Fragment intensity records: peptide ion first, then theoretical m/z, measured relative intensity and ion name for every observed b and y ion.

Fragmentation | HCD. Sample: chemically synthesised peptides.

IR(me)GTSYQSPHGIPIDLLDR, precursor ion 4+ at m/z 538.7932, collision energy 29
175.119(90) [y1]
258.661(40) [y4^2]
290.146(110) [y2]
403.230(320) [y3]
410.719(20) [b7^2]
421.243(20) [y7^2]
516.314(200) [y4]
529.309(30) [b5]
571.291(40) [b10^2]
599.802(360) [b11^2]
631.341(559) [y5]
656.344(999) [b12^2]
692.373(40) [b6]
704.870(40) [b13^2]
744.425(20) [y6]
761.412(70) [b14^2]
818.926(290) [b15^2]
820.431(30) [b7]
841.478(30) [y7]
875.468(30) [b16^2]
907.463(20) [b8]

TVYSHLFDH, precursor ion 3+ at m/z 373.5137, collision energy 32
156.077(999) [y1]
201.123(120) [b2]
271.104(470) [y2]
334.661(599) [y5^2]
378.177(350) [y6^2]
418.172(370) [y3]
459.709(80) [y7^2]
531.256(500) [y4]
668.315(110) [y5]
755.347(130) [y6]
918.410(40) [y7]

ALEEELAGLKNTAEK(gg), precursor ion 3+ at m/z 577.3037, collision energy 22
185.128(310) [b2]
261.156(110) [y1]
314.171(50) [b3]
390.198(40) [y2]
402.714(10) [y6^2]
443.214(20) [b4]
461.235(20) [y3]
487.767(40) [y8^2]
523.285(40) [y9^2]
562.283(10) [y4]
572.256(30) [b5]
579.828(40) [y10^2]
635.338(30) [b12^2]
644.349(70) [y11^2]
676.326(20) [y5]
685.340(10) [b6]
708.870(240) [y12^2]
735.378(10) [b14^2]
756.377(20) [b7]
773.391(999) [y13^2]
804.421(20) [y6]
829.933(40) [y14^2]
974.527(20) [y8]
1045.564(10) [y9]